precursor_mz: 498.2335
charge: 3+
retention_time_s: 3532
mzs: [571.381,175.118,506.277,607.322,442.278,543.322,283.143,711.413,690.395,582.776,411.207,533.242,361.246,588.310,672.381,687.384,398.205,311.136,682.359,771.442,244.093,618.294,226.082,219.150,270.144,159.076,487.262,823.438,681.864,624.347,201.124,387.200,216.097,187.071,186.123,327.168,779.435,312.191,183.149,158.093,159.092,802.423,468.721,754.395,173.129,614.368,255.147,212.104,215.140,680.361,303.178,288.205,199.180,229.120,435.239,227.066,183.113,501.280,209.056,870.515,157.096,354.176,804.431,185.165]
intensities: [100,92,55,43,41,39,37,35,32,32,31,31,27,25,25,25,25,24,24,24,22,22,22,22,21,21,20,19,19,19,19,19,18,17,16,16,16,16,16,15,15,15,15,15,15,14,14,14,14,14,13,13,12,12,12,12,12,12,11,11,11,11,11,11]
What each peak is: y1+ at 175.118, y3+ at 387.200, y6++ at 411.207, y7++ at 468.721, y8++ at 533.242, y9++ at 582.776, y10++ at 618.294, b2+ at 187.071, y1-NH3+ at 158.093, b4-H2O+ at 311.136, a2+ at 159.076
Leading candidate: EGAAVEDFMRPDR
How sure: 99%
Share of listed intensity explained: 22%
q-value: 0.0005
Protein match: UDP-glucose 6-dehydrogenase (ugd, Q1LQG4)
Position in protein: 159-171
Taxon: Cupriavidus metallidurans
Neutral mass: 1491.679 Da
Order not shown by the fragments: E1-G2, F8-R10, P11-D12

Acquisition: Sample origin: Cupriavidus metallidurans CH34. Recorded for this sample: medium: Tris-buffered mineral salt medium with sodium gluconate. Proteins were subjected to digestion with trypsin. Instrument: Orbitrap Exploris 480; fragmentation: HCD.